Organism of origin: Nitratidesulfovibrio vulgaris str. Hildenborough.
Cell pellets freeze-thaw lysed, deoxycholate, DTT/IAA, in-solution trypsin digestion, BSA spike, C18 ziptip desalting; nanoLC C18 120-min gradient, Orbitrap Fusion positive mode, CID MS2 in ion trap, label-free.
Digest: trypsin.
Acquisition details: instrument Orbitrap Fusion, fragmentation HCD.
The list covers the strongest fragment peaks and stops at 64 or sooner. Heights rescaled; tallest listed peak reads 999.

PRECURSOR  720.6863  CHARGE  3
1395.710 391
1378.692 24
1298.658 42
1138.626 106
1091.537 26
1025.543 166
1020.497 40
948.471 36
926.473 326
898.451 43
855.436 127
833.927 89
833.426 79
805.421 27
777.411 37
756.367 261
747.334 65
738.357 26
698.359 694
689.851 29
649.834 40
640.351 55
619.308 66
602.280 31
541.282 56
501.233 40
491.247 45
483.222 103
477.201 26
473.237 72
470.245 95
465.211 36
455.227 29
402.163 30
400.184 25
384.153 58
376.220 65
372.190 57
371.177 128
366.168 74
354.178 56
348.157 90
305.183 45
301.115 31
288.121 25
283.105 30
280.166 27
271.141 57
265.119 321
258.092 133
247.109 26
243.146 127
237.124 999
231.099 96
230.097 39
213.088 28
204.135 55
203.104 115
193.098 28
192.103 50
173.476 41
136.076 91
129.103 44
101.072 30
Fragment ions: {"immonium Q": 101.072, "y(1)-H2O": 129.103, "immonium Y": 136.076, "internal TE-CO": 203.104, "y(2)": 204.135, "internal TE-H2O": 213.088, "internal PC(cam)-CO": 230.097, "internal TE": 231.099, "a(2)": 237.124, "b(2)-H2O": 247.109, "internal PC(cam)": 258.092, "b(2)": 265.119, "internal GGGV": 271.141, "internal TEG": 288.121, "internal EGGG": 301.115, "y(3)": 305.183, "b(3)-H2O": 348.157, "b(3)": 366.168, "internal PC(cam)L": 371.177, "y(4)": 376.220, "y(9)-NH3²⁺": 455.227, "internal VPC(cam)L": 470.245, "y(5)-H2O": 473.237, "b(4)-H2O": 477.201, "y(5)": 491.247, "internal PC(cam)LVA": 541.282, "y(6)-NH3": 602.280, "y(6)": 619.308, "internal PC(cam)LVAV": 640.351, "y(12)²⁺": 649.834, "y(13)-NH3²⁺": 689.851, "y(13)²⁺": 698.359, "y(7)-H2O": 738.357, "b(8)-H2O": 747.334, "y(7)": 756.367, "y(17)²⁺": 833.426, "y(17)²⁺ isotope": 833.927, "y(8)": 855.436, "y(9)": 926.473, "y(19)²⁺": 948.471, "y(10)": 1025.543, "y(11)": 1138.626, "y(12)": 1298.658, "y(13)-NH3": 1378.692, "y(13)": 1395.710}
What it could be:
#1 TYTEGGGVPC(cam)LVAVHQDATGK [99%]
PTMs: carbamidomethylation on C10
Theoretical neutral mass: 2159.0317 Da
Precursor error: +2.5 ppm